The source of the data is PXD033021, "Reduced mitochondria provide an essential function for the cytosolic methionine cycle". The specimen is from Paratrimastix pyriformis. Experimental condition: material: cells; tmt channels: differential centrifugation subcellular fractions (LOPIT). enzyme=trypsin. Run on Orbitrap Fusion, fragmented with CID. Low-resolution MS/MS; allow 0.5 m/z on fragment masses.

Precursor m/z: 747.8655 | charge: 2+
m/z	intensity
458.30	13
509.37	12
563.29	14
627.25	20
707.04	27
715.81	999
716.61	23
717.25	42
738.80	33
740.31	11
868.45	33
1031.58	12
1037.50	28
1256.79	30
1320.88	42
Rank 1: [TMT6plex]-SM[Oxidation]YPQNAPADR (confidence 90%)
PTMs: a TMT 6/10/11-plex tag on the N-terminus and oxidation on M2 | Molecular formula: C60[13C]4H100N17[15N]O21S | Calculated mass: 1493.7136 Da | Measured neutral mass: 1493.716 Da | Residues the ladder does not order: S1-M2, P4-A7, P8-R11
Fragment assignments: p-H2O++ at 738.80 | y8 at 868.45 | b7 at 1037.50 | b3 at 627.25 | y4 at 458.30 | y9 at 1031.58